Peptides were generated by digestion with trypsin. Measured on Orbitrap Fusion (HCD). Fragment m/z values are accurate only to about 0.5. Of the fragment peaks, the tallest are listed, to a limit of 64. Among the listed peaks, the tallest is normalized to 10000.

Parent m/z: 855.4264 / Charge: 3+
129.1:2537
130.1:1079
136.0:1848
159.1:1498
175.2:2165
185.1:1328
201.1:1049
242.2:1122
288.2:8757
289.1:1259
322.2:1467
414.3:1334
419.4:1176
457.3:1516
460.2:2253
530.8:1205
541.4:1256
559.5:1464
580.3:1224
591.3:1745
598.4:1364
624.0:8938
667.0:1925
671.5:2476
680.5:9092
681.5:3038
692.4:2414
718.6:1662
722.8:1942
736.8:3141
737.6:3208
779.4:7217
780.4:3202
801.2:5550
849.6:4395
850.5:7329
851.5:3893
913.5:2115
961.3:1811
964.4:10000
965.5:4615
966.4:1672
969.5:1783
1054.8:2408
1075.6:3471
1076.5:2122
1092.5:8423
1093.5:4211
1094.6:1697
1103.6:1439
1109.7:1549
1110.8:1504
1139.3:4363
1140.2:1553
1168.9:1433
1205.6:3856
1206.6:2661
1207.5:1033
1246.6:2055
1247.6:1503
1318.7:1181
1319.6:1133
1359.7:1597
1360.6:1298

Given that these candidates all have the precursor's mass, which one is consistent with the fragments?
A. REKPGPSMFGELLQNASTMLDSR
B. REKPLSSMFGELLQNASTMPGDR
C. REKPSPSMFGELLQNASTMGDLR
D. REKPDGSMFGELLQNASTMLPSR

C = REKPSPSMFGELLQNASTMGDLR.

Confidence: very strong, 99%
Ion assignments: y9 = 964.4, b12²⁺ = 680.5, b11²⁺ = 624.0, y2 = 288.2, y10 = 1092.5, y8 = 850.5, y7 = 779.4, b14²⁺ = 801.2, y9 M+1 = 965.5, precursor-H2O³⁺ = 849.6, b21²⁺ = 1139.3, y10 M+1 = 1093.5, y8 M+1 = 851.5, y11 = 1205.6, y7 M+1 = 780.4, b13²⁺ = 736.8, y11 M+1 = 1206.6, a1 = 129.1, b12-H2O²⁺ = 671.5, y6 = 692.4, y4 = 460.2, y1 = 175.2, b8 = 913.5, b11 = 1246.6, y5 = 591.3, b12 = 1359.7, b8²⁺ = 457.3, b11 M+1 = 1247.6, b10²⁺ = 559.5, b5 = 598.4, b3 = 414.3, b12 M+1 = 1360.6, b5-H2O = 580.3, b9²⁺ = 530.8, y12 = 1318.7, y12 M+1 = 1319.6